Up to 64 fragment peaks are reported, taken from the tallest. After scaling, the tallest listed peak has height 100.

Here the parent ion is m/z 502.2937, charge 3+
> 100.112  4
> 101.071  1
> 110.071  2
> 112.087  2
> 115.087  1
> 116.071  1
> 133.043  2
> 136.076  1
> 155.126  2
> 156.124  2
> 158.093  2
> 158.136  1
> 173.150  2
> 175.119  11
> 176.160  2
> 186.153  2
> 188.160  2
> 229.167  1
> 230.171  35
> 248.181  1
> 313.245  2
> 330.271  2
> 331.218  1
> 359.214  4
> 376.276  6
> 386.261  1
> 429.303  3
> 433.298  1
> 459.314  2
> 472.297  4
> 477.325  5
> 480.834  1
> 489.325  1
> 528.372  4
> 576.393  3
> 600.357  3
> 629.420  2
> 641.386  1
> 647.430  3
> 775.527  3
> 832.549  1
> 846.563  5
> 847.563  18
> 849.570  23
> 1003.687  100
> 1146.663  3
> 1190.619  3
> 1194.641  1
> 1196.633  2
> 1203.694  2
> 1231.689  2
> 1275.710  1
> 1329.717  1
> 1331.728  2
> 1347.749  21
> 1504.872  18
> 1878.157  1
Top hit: (tmt)-ELQC(cam)NK(tmt)VR
Est. probability: 90%
Modifications: a TMT 6/10/11-plex tag on the N-terminus, carbamidomethylation on C4 and a TMT 6/10/11-plex tag on K6
Formula: C58[13C]8H115N17[15N]2O18S
Error: -0.3 ppm
Matched intensity: 27%
Bonds covered: 5 of 7
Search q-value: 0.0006
Species: Homo sapiens
Residues whose order the peaks leave open: C4-K6
Ion assignments: 175.119 = y1, 1146.663 = y7, 359.214 = b1, 472.297 = b2, 600.357 = b3, 1231.689 = b6, 158.093 = y1-NH3, 331.218 = a1, 1203.694 = a6, 1504.872 = prec, 101.071 = imm(Q), 112.087 = imm(R-NH3), 133.043 = imm(C(cam)), 230.171 = cleaved tag

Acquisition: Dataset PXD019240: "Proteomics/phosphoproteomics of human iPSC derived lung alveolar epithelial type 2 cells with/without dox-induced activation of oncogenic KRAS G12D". Organism of origin: Homo sapiens. Sample details: strain: iPSC line with NKX2-1 GFP and SFTPC tdTomato reporters; material: iPSC-derived alveolar epithelial type 2 cells; genotype: doxycycline-inducible KRAS G12D in AAVS1; extract: whole proteome; tmt mix: doxycycline vs vehicle. The proteins were cleaved with trypsin. Instrument used: Q Exactive HF-X. Note that fragments of known charge are reported as if singly charged.